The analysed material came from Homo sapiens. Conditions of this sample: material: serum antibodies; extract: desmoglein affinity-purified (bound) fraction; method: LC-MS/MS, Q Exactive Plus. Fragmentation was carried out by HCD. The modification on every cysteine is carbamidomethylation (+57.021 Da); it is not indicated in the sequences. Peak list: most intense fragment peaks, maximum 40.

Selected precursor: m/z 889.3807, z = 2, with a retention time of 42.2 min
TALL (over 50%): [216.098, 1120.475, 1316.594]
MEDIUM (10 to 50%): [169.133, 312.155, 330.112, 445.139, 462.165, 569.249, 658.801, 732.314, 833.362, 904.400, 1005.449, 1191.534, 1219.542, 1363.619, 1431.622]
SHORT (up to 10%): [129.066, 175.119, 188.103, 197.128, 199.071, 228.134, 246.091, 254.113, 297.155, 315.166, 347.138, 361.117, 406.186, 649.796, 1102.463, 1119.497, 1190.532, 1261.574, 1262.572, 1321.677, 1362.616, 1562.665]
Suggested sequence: TNMDPVDTATYYCAR 0.99
PTMs: only the fixed ones
Molecular formula: C74H112N20O27S2
Calculated mass: 1776.7447 Da
Share of listed intensity explained: 84%
Cleavages seen: 12 of 14
Observed mass: 1776.747 Da
Order not fixed by the main ion series: T1-N2, C13-A14
Matched peaks: 175.119: y1; 406.186: y3; 569.249: y4; 732.314: y5; 833.362: y6; 904.400: y7; 1005.449: y8; 1120.475: y9; 1219.542: y10; 1316.594: y11; 658.801: y11^2; 1431.622: y12; 1562.665: y13; 216.098: b2; 347.138: b3; 462.165: b4; 1102.463: y9-H2O; 649.796: y11-H2O^2; 199.071: b2-NH3; 330.112: b3-NH3; 445.139: b4-NH3; 188.103: a2; 169.133: int. PV-CO; 197.128: int. PV; 246.091: int. NM; 312.155: int. DPV; 361.117: int. NMD